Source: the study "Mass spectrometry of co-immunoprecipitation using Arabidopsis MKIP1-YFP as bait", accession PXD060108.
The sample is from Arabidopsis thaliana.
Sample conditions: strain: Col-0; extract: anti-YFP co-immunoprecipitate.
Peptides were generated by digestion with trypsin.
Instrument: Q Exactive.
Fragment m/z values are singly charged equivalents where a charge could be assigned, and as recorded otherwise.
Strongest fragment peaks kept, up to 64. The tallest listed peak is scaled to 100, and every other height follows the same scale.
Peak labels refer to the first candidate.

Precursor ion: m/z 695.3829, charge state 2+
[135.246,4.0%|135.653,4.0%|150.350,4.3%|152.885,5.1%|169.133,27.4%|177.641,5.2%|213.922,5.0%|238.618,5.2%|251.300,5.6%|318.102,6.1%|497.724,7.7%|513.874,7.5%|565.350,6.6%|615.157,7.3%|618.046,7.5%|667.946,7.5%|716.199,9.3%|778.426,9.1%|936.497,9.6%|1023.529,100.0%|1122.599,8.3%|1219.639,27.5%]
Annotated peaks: y8 778.43; y10 936.50; y11 1023.53; y12 1122.60; y13 1219.64
Peptide call: VAPVSSASVASTSVK
Confidence in the match: 0.90
Formula: C59H104N16O22 | Theoretical neutral mass: 1388.7511 Da | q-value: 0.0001 | Protein: Translation initiation factor eIF2B subunit delta (At5g38640, A0A654G655)